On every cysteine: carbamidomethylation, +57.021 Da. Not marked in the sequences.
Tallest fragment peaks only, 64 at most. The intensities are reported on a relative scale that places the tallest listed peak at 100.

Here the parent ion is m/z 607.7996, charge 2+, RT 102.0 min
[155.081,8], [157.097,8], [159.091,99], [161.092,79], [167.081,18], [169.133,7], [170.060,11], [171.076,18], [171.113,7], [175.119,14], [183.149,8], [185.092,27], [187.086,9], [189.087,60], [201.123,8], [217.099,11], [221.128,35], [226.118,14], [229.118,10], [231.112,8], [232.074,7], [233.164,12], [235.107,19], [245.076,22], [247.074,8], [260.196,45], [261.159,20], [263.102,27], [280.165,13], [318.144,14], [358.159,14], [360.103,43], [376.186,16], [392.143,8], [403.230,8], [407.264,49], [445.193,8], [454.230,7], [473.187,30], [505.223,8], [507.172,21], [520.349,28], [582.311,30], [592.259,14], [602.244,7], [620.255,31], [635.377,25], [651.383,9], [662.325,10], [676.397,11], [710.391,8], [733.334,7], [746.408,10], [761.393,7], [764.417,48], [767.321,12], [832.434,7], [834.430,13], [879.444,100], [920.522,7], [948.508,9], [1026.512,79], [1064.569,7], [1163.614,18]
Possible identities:
#1 STFDEDLFLK - secure
PTMs: none | Molecular formula: C56H83N11O19 | Monoisotopic mass: 1213.5867 Da | Share of listed intensity explained: 59% | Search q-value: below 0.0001 | Source protein: Carboxymuconolactone decarboxylase family protein (SPO1589, Q5LT25) | Residues: 2-11 | Taxon: Ruegeria pomeroyi | Measured neutral mass: 1213.585 Da | Residues the ladder does not order: S1-T2, L9-K10
What each peak is: 879.444: y7 | 1026.512: y8 | 161.092: a2 | 189.087: b2 | 407.264: y3 | 764.417: y6 | 260.196: y2 | 360.103: internal DED | 473.187: internal DEDL | 520.349: y4 | 263.102: internal FD | 635.377: y5 | 245.076: internal DE | 507.172: internal FDED | 261.159: internal LF | 235.107: internal FD-28 | 171.076: b2-18 | 376.186: internal DLF | 358.159: internal EDL | 318.144: b3-18 | 233.164: internal LF-28 | 229.118: internal DL | 746.408: y6-18 | 392.143: internal FDE | 201.123: internal DL-28

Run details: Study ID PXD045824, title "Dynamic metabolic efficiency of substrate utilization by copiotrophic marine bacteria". The study's record names Alteromonas macleodii and Ruegeria pomeroyi DSS-3. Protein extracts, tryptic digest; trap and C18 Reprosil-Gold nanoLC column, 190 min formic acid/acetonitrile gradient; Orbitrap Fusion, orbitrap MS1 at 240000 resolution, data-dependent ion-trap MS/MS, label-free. Recorded for this sample: strain: DSS-3; material: cells; medium: acetate. Digestion of the proteins employed trypsin. For these measurements the instrument was Orbitrap Fusion.